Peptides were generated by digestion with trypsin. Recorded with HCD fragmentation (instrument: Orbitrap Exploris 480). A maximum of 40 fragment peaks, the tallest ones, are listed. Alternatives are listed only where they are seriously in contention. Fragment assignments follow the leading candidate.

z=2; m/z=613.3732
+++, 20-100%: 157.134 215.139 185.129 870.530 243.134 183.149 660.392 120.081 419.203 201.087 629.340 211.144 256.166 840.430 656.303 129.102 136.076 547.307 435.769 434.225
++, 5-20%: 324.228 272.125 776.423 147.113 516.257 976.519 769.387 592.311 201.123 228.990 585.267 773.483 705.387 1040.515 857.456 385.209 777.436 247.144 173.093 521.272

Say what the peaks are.
* 147.113 = y1
* 434.225 = y4
* 547.307 = y5
* 660.392 = y6
* 773.483 = y7
* 870.530 = y8
* 435.769 = y8^2
* 243.134 = b2
* 129.102 = y1-18
* 215.139 = a2
* 324.228 = ILP internal

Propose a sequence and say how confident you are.
EILPIIITEGK
Match probability: 0.99